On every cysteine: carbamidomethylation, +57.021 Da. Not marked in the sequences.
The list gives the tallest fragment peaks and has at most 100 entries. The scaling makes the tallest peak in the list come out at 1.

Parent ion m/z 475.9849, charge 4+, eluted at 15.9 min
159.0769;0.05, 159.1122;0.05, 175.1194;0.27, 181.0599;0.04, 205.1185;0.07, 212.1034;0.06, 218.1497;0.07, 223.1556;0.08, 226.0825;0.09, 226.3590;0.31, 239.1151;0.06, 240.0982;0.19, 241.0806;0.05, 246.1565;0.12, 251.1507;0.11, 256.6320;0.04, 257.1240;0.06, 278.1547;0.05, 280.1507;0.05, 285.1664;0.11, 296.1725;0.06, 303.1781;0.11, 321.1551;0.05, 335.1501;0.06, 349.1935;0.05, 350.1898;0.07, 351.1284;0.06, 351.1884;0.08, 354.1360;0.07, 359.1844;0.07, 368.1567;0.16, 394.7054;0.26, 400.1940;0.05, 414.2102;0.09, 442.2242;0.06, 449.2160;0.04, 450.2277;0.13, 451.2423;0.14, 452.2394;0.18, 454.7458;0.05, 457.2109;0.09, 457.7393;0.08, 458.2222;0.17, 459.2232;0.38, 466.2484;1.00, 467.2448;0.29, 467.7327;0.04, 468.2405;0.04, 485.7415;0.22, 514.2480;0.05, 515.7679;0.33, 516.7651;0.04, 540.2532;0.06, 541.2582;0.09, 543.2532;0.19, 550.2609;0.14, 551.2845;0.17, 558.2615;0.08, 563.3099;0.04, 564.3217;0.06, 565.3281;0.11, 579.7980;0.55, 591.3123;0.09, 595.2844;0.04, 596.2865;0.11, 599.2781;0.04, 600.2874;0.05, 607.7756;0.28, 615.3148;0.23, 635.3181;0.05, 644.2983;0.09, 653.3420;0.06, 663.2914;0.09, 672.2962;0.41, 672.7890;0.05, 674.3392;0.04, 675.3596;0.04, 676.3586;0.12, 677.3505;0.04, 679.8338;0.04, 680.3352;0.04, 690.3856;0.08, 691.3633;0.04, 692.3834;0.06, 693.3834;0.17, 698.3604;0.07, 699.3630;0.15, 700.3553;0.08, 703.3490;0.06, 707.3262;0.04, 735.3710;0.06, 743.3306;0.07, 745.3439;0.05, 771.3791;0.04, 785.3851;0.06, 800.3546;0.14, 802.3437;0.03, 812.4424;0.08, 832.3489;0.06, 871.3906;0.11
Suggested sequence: RQEEEAGALEAGEEARR 99%
PTMs: none; Chemical formula: C75H125N27O31; Mass error: +3.7 ppm; Share of listed intensity explained: 32%; Bond coverage: 11 of 16; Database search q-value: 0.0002; Organism: Homo sapiens; Precursor neutral mass: 1899.910 Da; Order taken from the database: R1-Q2, G12-R16
What each peak is: y11++ = 579.7980 | b5 = 672.2962 | y8++ = 459.2232 | y9++ = 515.7679 | y1 = 175.1194 | y7++ = 394.7054 | y12++ = 615.3148 | b4 = 543.2532 | y10++ = 551.2845 | b7 = 800.3546 | b2 = 285.1664 | b8 = 871.3906 | b3 = 414.2102 | a5 = 644.2983 | y6++ = 359.1844 | b6 = 743.3306 | y13++ isotope = 680.3352 | y13++ = 679.8338 | y7-NH3 = 771.3791

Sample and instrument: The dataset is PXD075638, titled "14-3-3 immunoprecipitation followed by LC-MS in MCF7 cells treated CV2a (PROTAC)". The sample was taken from Homo sapiens. Sample details: strain: MCF7; material: cells; extract: pan-14-3-3 immunoprecipitation. Cleaved with trypsin. Spectra were acquired by HCD fragmentation; the instrument was Orbitrap Exploris 480.